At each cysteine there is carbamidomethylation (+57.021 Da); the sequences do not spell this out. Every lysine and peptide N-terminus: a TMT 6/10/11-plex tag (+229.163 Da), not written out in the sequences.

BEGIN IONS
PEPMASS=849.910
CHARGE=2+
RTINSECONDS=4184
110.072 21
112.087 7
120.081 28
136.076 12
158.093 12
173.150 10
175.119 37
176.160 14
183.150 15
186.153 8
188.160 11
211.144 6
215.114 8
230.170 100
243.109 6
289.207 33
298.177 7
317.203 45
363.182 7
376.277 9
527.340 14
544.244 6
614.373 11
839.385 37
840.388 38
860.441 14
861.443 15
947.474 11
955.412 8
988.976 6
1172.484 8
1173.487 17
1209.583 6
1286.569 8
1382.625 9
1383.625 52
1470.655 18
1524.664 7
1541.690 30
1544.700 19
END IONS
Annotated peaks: 175.119 -> y1 +R; 363.182 -> y3 +MG; 839.385 -> y7; 1172.484 -> y10 +SMD; 1382.625 -> y12 +PL; 317.203 -> b1 +S; 527.340 -> b3 +PL; 614.373 -> b4 +S; 860.441 -> b6 +MD; 947.474 -> b7 +S; 158.093 -> y1-NH3; 215.114 -> y2-NH3; 289.207 -> a1; 298.177 -> int PLS; 544.244 -> int PLSMD; 112.087 -> imm R-NH3; 120.081 -> imm F; 230.170 -> whole tag; 840.388 -> y7 13C; 861.443 -> b6 13C
Peptide call: SPLSMDSFNQMGR - confident, 99%
PTMs: only the fixed ones
Molecular formula: C68[13C]4H116N19[15N]O23S2
Share of listed intensity explained: 61%
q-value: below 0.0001
Protein: EG:100G10.7 protein (Spg7, O76867)
Protein positions: 311-323
Organism: Drosophila melanogaster
Observed mass: 1697.805 Da
Order not fixed by the main ion series: P2-L3, M5-D6, F8-Q10, M11-G12

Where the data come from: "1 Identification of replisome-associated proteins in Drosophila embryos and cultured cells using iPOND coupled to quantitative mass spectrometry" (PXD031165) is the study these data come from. The sample material stems from Drosophila melanogaster. Experimental condition: extract: iPOND streptavidin pull-down of EdU-labelled nascent chromatin; multiplexed conditions: EdU pulse and thymidine chase replicates. Proteins were cut into peptides with trypsin. These are HCD spectra.